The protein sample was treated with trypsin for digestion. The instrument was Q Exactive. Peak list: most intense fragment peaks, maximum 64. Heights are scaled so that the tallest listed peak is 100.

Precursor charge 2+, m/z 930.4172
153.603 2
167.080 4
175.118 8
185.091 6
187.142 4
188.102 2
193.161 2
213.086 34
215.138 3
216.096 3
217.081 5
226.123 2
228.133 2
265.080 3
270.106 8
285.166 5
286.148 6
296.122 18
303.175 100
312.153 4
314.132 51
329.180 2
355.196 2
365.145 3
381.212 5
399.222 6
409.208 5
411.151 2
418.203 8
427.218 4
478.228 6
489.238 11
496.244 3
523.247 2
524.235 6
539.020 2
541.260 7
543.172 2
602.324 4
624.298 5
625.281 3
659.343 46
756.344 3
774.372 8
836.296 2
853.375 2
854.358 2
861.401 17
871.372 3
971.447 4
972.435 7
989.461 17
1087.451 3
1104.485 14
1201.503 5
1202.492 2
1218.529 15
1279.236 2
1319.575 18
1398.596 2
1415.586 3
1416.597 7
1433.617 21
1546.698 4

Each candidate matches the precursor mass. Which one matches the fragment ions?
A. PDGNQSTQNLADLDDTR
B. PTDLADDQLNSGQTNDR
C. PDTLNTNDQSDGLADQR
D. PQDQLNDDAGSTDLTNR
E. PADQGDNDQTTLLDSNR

Selected: C, PDTLNTNDQSDGLADQR. A count of matched b and y ions gives 3 for A, 5 for B, 21 for C, 2 for D and 1 for E.

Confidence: 99%
Identified fragments: 175.12 = y1, 303.18 = y2, 418.20 = y3, 489.24 = y4, 602.32 = y5, 659.34 = y6, 774.37 = y7, 861.40 = y8, 989.46 = y9, 1104.49 = y10, 1218.53 = y11, 1319.58 = y12, 1433.62 = y13, 1546.70 = y14, 213.09 = b2, 314.13 = b3, 427.22 = b4, 541.26 = b5, 756.34 = b7, 871.37 = b8, 1201.50 = b11, 285.17 = y2-H2O, 286.15 = y2-NH3, 971.45 = y9-H2O, 972.44 = y9-NH3, 1087.45 = y10-NH3, 1416.60 = y13-NH3, 296.12 = b3-H2O, 409.21 = b4-H2O, 523.25 = b5-H2O, 524.24 = b5-NH3, 624.30 = b6-H2O, 625.28 = b6-NH3, 854.36 = b8-NH3, 185.09 = a2, 399.22 = a4, 187.14 = int TL-CO, 188.10 = int NT-CO, 215.14 = int TL, 216.10 = int NT, 217.08 = int DT, 228.13 = int LN, 329.18 = int TLN